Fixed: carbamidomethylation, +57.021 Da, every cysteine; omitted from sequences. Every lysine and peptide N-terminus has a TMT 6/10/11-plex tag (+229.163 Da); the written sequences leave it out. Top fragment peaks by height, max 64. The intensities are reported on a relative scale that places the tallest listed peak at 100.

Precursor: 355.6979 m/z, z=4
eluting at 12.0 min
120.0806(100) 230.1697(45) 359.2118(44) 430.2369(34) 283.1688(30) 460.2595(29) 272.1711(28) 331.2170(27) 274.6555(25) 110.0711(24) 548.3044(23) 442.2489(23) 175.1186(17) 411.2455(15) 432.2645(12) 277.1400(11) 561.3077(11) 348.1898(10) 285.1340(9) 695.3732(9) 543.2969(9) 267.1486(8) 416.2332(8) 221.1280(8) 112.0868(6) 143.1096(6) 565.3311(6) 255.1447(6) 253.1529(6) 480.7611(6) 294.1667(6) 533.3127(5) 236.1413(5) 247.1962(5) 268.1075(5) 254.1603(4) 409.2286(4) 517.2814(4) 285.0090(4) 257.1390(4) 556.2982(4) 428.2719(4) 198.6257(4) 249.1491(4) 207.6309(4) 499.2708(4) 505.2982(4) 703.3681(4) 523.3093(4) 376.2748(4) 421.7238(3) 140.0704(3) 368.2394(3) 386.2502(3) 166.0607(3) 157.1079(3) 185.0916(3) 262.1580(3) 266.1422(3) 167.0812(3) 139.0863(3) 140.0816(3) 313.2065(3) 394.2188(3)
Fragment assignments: 120.0806 is immonium F, 230.1697 is tag ion, 359.2118 is b1, 430.2369 is y6 2+, 283.1688 is y4 2+, 460.2595 is b2, 272.1711 is y2, 331.2170 is a1, 274.6555 is y4-NH3 2+, 110.0711 is immonium H, 548.3044 is y4-NH3, 442.2489 is b2-H2O, 175.1186 is y1, 411.2455 is y3-NH3, 432.2645 is a2, 561.3077 is b3, 348.1898 is y5-NH3 2+, 285.1340 is int FH, 695.3732 is y5-NH3, 543.2969 is b3-H2O, 112.0868 is immonium R-NH3, 565.3311 is y4, 255.1447 is y2-NH3, 480.7611 is y7 2+, 294.1667 is int HR, 533.3127 is a3, 254.1603 is y2-H2O, 257.1390 is int FH-CO, 428.2719 is y3, 421.7238 is y6-NH3 2+, 157.1079 is y1-H2O
Candidate sequences:
  ETTFFHRPR, probability 99%
Modifications: only the fixed ones
Chemical formula: C62[13C]4H99N18[15N]O16
Theoretical neutral mass: 1418.7622 Da
Precursor error: +0.2 ppm

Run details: The sample was sourced from Thermochaetoides thermophila. Conditions of this sample: strain: CGMCC 3.17990; material: mycelium; medium: CCM medium; time: 3 days growth; temperature: 30, 50 and 55 °C mixed in one TMT set; fraction: 4. Peptides were generated by digestion with trypsin. The measurements used Q Exactive Plus as the mass spectrometer and HCD for fragmentation.